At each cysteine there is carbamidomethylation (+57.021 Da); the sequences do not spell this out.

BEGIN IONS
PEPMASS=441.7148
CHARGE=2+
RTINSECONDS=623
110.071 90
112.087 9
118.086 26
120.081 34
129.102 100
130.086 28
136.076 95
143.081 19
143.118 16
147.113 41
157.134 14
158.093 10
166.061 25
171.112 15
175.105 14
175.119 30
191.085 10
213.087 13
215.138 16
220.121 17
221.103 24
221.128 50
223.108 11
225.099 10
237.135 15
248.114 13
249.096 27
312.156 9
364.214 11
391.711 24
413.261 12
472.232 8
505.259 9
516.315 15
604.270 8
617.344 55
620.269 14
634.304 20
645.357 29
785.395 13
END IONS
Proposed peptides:
1. TFEADTAK | 0.75
Neutral mass: 881.415 Da
Identified fragments:
147.113 y1
505.259 y5
634.304 y6
129.102 y1-H2O
130.086 y1-NH3
221.128 a2
120.081 imm(F)

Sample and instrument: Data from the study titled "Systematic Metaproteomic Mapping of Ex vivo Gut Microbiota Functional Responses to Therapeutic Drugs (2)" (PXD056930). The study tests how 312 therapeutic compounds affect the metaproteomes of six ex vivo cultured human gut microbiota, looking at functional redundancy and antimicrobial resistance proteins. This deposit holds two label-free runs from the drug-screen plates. Peptides were produced with trypsin as the protease. Mass spectrometer Orbitrap Exploris 480, fragmentation HCD.